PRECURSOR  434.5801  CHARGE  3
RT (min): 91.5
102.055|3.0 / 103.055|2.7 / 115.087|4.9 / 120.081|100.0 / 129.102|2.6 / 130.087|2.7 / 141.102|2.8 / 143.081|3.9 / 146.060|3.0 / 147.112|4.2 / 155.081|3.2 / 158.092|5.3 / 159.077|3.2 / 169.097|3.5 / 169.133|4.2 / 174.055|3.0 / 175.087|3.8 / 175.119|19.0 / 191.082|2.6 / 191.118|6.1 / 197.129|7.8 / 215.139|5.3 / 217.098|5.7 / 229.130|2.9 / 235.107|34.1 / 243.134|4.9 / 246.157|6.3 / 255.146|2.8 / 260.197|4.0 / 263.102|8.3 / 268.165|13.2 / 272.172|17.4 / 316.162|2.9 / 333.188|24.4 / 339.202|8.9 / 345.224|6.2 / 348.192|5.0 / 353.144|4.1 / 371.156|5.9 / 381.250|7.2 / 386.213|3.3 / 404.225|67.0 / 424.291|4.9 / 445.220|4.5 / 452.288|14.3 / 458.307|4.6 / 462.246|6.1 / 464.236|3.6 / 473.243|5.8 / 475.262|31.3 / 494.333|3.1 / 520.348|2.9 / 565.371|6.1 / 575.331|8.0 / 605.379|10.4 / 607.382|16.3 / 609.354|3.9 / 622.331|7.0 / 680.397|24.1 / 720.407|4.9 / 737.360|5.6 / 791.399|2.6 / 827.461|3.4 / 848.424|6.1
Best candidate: APVALLDFAASAR, 0.99
Precursor mass error: +3.5 ppm
Bonds covered: 11 of 12
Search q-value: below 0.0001
Protein match: Phosphoribosylformylglycinamidine synthase (purL, Q8XA46)
Measured neutral mass: 1300.718 Da
Stretches of unproven order: A1-P2
Assigned peaks: internal AA-CO (115.087), imm. F (120.081), a2 (141.102), internal AA (143.081), y1-NH3 (158.092), internal AS (159.077), b2 (169.097), internal PV-CO (169.133), y1 (175.119), internal PV (197.129), y2-NH3 (229.130), internal DF-CO (235.107), y2 (246.157), internal DF (263.102), b3 (268.165), y3-NH3 (316.162), y3 (333.188), b4 (339.202), internal PVAL (381.250), y4-H2O (386.213), y4 (404.225), a5 (424.291), b5 (452.288), y5 (475.262), internal PVALL (494.333), b6 (565.371), y6 (622.331), b7 (680.397), y7 (737.360), b8 (827.461)

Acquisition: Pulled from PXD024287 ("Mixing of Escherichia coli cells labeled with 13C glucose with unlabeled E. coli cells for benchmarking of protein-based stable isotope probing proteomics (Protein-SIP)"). Sample organism: Escherichia coli. Recorded for this sample: strain: K-12; material: cell pellet; medium: M9 minimal medium with glucose. The sample was digested using trypsin. Instrument: Q Exactive Plus (fragmentation by HCD).